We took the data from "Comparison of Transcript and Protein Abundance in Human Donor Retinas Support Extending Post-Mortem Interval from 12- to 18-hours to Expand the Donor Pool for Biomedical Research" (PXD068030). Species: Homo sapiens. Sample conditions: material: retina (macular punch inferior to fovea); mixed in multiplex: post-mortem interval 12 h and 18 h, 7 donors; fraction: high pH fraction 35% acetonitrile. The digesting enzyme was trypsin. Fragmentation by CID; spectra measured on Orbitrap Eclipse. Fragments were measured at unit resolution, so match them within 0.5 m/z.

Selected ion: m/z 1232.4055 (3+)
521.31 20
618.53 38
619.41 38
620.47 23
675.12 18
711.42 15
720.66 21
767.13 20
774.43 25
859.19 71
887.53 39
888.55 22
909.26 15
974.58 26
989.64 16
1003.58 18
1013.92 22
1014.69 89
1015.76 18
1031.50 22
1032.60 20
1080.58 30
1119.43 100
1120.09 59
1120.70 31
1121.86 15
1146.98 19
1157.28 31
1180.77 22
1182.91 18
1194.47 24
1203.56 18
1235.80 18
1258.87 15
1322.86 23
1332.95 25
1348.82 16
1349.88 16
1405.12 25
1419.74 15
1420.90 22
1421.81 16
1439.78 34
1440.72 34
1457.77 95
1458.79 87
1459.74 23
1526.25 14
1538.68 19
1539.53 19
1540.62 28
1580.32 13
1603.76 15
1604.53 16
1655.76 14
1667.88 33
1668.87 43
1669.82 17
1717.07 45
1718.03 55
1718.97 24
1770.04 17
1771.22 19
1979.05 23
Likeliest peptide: (+304.21)-NLLEISGPETVPLPNVPSIALPSK(+304.21)PAK(+304.21) picked at isotope +1
Estimated confidence: 0.65
Other contenders: (+304.21)-NLLEISGPETVPLPN(+0.98)VPSIALPSK(+304.21)PAK(+304.21) - 0.15
The extra dalton could be deamidation or an isotope peak.
Peaks accounted for for the first candidate: 618.53 -> y6^2, 619.41 -> y3, 675.12 -> y7^2, 767.13 -> y9^2, 774.43 -> b4, 859.19 -> y11^2, 887.53 -> b5, 888.55 -> b5+i, 974.58 -> b6, 989.64 -> b16^2, 1003.58 -> a7, 1013.92 -> y14^2, 1031.50 -> b7, 1119.43 -> y16^2, 1120.70 -> y5-18, 1121.86 -> y5-18+i, 1235.80 -> y6, 1348.82 -> y7, 1349.88 -> y7+i, 1439.78 -> b11-18, 1440.72 -> b11-18+i, 1457.77 -> b11, 1458.79 -> b11+i, 1538.68 -> b24^2, 1667.88 -> b13, 1717.07 -> y11, 1718.03 -> y11+i